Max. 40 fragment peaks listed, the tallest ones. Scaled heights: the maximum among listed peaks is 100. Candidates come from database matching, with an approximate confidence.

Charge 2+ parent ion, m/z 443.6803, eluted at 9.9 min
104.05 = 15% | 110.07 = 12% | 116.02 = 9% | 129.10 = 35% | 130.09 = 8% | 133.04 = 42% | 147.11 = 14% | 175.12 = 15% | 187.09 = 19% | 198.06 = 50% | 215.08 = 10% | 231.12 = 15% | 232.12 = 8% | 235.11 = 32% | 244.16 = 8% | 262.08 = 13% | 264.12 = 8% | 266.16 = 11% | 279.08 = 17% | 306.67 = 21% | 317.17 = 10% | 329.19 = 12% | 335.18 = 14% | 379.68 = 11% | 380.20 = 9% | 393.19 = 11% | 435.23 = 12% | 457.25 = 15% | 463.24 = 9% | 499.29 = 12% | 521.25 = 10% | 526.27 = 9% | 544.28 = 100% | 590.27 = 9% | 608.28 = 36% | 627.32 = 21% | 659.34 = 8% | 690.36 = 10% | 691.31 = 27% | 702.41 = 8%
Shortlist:
* MM[Oxidation]SQAM[Oxidation]R (prob. 60%)
* M[Oxidation]MSQAM[Oxidation]R (prob. 40%)
Matched peaks for the leading candidate: y1+ +R at 175.12; y3+ +AM[Oxidation] at 393.19; y4+ +Q at 521.25; y5+ +S at 608.28; b2+ +MM[Oxidation] at 279.08; y3-CH4SO+ at 329.19; y4-CH4SO+ at 457.25; y5-CH4SO+ at 544.28; y5-H2O+ at 590.27; y6-CH4SO+ at 691.31; b2-CH4SO+ at 215.08; Imm-M at 104.05

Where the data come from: Cleaved with trypsin. MS instrument: Orbitrap Fusion Lumos | fragmentation: HCD.